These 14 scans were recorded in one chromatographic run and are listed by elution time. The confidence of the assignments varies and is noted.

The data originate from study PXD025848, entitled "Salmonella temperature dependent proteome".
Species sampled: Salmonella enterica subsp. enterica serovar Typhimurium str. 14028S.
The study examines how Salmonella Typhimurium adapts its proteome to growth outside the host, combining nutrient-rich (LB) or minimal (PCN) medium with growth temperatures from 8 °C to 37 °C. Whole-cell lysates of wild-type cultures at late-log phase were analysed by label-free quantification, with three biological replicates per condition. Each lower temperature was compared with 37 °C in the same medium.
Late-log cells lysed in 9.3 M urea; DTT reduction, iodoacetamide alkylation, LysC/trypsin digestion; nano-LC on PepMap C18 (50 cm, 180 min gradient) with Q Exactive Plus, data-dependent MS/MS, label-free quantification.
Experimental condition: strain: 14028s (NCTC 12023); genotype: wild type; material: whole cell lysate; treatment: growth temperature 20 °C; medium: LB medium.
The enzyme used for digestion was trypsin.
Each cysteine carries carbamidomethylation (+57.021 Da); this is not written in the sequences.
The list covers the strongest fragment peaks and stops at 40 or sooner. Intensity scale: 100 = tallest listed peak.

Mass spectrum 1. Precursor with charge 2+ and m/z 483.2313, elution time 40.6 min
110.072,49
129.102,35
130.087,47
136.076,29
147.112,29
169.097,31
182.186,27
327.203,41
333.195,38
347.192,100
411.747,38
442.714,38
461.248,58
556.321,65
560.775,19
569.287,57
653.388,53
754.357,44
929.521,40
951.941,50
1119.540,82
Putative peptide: unknown
Measured neutral mass: 964.448 Da

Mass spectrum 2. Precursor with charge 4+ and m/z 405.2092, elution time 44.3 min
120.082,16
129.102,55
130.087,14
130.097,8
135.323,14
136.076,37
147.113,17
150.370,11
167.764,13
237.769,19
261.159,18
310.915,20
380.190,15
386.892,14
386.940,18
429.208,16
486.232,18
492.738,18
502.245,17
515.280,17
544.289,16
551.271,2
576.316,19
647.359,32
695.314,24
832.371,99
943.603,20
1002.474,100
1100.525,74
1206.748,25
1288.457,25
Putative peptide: GGHSGGEIHLGLGNANK
P(correct): 85%
Competing matches: another sequence or form (confidence 15%)
Calculated monoisotopic mass: 1616.8019 Da; Explained intensity: 47%; Measured neutral mass: 1616.808 Da
Peak annotations:
ion	m/z
b11	1002.474
b9	832.371
y1-H2O	129.102
b8	695.314
y5-NH3	486.232
b11-H2O++	492.738
y2	261.159
y1	147.113
y4-NH3	429.208
y1-NH3	130.087

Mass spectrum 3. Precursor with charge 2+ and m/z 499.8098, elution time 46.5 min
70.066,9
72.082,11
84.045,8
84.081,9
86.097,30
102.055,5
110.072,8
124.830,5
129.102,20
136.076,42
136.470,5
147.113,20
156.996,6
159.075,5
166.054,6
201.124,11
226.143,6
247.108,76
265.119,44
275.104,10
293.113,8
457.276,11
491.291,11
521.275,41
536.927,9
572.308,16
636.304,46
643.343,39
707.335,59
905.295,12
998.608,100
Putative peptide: not identified
Measured neutral mass: 997.605 Da

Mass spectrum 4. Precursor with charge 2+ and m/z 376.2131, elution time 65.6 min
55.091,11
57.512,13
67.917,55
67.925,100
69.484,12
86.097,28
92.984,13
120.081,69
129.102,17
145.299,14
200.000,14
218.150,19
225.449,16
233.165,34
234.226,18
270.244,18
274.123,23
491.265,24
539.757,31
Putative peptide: LAMFAAK
P(correct): 30%
Competing matches: another sequence or form (confidence 70%)
Measured neutral mass: 750.412 Da
Peak annotations:
ion	m/z
imm F	120.081
imm L/I	86.097
y2	218.150
y1-H2O	129.102

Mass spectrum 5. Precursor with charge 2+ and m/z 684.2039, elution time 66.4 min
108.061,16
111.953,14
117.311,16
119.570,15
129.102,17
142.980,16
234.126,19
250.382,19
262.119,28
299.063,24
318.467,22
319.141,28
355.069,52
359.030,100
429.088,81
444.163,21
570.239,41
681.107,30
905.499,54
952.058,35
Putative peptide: none found
Measured neutral mass: 1366.393 Da

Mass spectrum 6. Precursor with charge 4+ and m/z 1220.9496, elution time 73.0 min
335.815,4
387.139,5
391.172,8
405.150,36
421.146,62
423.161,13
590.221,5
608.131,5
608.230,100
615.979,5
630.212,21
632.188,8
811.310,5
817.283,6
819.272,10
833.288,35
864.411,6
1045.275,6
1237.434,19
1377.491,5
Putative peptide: none found
Measured neutral mass: 4879.769 Da

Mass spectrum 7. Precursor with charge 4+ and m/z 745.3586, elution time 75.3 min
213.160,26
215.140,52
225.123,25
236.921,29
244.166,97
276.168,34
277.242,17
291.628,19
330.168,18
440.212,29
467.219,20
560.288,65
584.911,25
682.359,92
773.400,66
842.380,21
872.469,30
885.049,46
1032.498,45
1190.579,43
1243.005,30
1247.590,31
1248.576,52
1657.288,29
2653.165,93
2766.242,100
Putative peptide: unassigned
Measured neutral mass: 2977.405 Da

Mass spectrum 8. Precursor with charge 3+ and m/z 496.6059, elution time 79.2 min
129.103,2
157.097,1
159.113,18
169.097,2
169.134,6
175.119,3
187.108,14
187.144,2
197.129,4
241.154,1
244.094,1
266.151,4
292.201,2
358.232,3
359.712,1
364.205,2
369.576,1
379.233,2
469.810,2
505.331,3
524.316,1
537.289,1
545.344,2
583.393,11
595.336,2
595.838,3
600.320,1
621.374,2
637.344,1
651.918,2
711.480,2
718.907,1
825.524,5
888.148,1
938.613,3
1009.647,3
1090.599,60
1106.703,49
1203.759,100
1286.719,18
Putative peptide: GGSPVPYDRILASR
P(correct): 50%
Competing matches: another sequence or form (confidence 50%)
Measured neutral mass: 1486.796 Da
Peak annotations:
ion	m/z
y9	1090.599
y11	1286.719
y6++	358.232
y1	175.119
y10++	595.336
y9-NH3++	537.289
Probable co-eluting peptide: SVVPPAINKPVVLR/3 at m/z 496.98, with b2 187.108, y5 583.393, y7 825.524, y8 938.613, y9 1009.647, y10 1106.703, y11 1203.759

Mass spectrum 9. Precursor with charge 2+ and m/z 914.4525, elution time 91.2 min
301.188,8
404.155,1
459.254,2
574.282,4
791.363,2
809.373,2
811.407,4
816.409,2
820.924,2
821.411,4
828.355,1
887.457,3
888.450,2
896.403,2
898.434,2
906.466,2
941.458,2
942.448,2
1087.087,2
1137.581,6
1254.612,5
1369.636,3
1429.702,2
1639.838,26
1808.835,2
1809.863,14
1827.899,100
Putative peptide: (ac)-M(ox)PLYEHIAELNGTPGK
P(correct): 45%
Competing matches: another sequence or form (confidence 55%)
Measured neutral mass: 1826.890 Da
Peak annotations:
ion	m/z
prec	1827.899
y3	301.188
y15-NH3++	811.407
b11	1369.636
b7	942.448
y5	459.254

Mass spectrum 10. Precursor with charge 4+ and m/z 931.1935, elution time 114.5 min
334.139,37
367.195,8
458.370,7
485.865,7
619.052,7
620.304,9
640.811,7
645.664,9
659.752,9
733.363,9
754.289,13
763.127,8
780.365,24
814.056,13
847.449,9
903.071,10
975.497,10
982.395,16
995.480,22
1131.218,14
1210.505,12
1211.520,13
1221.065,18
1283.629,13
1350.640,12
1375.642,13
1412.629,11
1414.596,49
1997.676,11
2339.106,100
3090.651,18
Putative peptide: no peptide assigned
Measured neutral mass: 3720.745 Da
Some peaks fit a peptide that may have been co-isolated: GEFIGFDIDLGNEM(ox)CK/2 at m/z 930.91, with b3 334.139, y6 754.289, y8 982.395, y10 1210.505, y12 1414.596

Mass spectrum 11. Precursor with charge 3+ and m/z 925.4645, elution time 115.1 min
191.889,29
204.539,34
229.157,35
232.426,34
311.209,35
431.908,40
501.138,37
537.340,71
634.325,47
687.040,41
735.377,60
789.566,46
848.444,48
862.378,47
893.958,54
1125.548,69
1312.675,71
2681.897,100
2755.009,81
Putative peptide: no peptide assigned
Measured neutral mass: 2773.372 Da

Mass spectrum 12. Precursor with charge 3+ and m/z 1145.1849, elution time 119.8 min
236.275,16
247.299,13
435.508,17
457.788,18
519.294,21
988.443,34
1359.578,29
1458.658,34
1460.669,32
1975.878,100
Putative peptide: DGLKAGFSYGQTDDQSGFTQCMSAYSTRAGVK
P(correct): 45%
Competing matches: MTKQPEDWLDDVPGDDIEDEDDEIIWVSK isolated at M+1 (confidence 20%); another sequence or form (confidence 35%)
The evidence is split between these peptides.
Measured neutral mass: 3432.533 Da
Peak annotations under the best match:
ion	m/z
b19	1975.878
b19++	988.443
y13	1458.658

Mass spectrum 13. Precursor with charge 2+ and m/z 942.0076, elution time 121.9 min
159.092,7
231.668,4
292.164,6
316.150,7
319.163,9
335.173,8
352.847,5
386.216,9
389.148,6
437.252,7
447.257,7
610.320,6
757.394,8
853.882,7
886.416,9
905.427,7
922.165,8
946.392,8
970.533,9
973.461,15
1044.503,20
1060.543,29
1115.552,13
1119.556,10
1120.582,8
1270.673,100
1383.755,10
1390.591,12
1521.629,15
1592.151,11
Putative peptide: no reliable match
Measured neutral mass: 1882.001 Da
Some peaks fit a peptide that may have been co-isolated: AAGYELGKDITLAMDCAASEFYKDGK/3 at m/z 942.11, with y3 319.163, y4 447.257, y5 610.320, y8 973.461, y9 1044.503, y12 1390.591, y13 1521.629

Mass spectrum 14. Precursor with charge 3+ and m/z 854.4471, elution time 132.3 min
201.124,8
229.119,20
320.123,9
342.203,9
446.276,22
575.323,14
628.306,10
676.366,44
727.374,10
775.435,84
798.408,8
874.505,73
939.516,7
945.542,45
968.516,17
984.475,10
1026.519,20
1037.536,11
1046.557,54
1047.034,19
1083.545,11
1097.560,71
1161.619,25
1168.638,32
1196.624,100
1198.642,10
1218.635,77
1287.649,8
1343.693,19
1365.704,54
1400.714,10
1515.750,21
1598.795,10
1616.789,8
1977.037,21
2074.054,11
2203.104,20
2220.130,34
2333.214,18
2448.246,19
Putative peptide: unknown
Measured neutral mass: 2560.319 Da